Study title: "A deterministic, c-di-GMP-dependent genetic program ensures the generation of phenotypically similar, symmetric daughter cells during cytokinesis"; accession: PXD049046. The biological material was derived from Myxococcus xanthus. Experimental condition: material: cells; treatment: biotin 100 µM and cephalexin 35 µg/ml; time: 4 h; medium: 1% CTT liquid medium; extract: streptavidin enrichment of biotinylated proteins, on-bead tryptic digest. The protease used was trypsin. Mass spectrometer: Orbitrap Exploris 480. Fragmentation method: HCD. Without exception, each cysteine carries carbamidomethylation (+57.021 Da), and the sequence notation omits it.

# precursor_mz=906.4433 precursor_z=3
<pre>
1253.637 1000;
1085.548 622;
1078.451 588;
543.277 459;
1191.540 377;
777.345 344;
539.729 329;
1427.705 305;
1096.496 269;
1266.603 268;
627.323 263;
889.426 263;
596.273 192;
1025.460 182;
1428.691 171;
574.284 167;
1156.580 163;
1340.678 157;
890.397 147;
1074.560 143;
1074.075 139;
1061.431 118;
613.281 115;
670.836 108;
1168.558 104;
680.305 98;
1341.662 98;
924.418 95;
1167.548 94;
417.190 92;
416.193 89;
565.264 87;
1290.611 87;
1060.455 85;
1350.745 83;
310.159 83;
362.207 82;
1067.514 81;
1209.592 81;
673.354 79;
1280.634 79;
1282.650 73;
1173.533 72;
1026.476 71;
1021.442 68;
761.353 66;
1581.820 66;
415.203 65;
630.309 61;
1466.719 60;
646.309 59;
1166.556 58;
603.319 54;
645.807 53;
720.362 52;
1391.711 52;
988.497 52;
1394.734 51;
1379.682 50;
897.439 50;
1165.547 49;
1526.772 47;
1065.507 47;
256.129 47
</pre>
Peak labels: int(SPA) at 256.129, b7^2 at 539.729, y11^2 at 543.277, y6 at 574.284, b8^2 at 596.273, b3-17 at 613.281, y13^2 at 627.323, b3 at 630.309, b9^2 at 645.807, b9^2 M+1 at 646.309, y14^2 at 670.836, y7 at 673.354, b4 at 761.353, y9 at 889.426, b5 at 890.397, y10 at 988.497, b6 at 1021.442, b7-18 at 1060.455, b7-17 at 1061.431, b7 at 1078.451, y11 at 1085.548, y12 at 1156.580, b8-18 at 1173.533, b8 at 1191.540, y13 at 1253.637, b9 at 1290.611, y14 at 1340.678, y15 at 1427.705, y16 at 1526.772
Peptide candidates:
* QFK(+226.08)MEMGLVSSPAPVSEVGSGPEK, probability 90%
Elemental formula: C118H189N29O38S3
Theoretical neutral mass: 2716.2910 Da
Precursor mass error: +6.3 ppm
Intensity explained: 63%
Backbone bonds with an ion: 15 of 23
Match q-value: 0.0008
Observed mass: 2716.308 Da